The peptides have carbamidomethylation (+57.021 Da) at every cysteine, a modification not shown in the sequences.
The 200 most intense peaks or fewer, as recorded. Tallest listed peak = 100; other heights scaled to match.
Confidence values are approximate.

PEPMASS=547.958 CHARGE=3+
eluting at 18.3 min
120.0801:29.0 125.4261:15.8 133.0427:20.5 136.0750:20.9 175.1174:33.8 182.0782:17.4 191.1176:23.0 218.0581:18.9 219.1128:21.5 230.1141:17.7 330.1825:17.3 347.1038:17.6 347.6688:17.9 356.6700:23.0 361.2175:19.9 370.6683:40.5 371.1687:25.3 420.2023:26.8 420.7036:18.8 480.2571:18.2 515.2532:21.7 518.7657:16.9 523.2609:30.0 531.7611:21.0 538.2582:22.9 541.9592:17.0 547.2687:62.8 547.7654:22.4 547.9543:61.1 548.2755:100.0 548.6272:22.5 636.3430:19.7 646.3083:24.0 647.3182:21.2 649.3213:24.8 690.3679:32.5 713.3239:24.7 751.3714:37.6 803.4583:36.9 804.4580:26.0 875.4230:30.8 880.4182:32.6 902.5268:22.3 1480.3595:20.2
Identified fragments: y1 175.1174, y3 361.2175, y6 690.3679, y7 803.4583, y8 902.5268, b6^2 370.6683, b7^2 420.2023, y4-NH3^2 230.1141, precursor^3 547.9543, b6^2 13C 371.1687, b7^2 13C 420.7036, y7 13C 804.4580
Suggested sequence: RDHHGHVLTIDVSR
Probability: 0.90
Competing matches: none
Formula: C69H112N26O21 | Backbone bonds with an ion: 5 of 13 | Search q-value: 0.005 | Protein: WD_REPEATS_REGION domain-containing protein (sec-31, G5EFY6) | Location: 118-131 | Organism: Caenorhabditis elegans | Measured neutral mass: 1640.852 Da

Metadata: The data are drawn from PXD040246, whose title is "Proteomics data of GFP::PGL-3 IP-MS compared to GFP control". organism=Caenorhabditis elegans. The sample: material: embryos; treatment: heat stress (26 °C); extract: GFP-Trap immunoprecipitation. Protein digestion was performed with trypsin. Instrument = Orbitrap Exploris 480; fragmentation = HCD.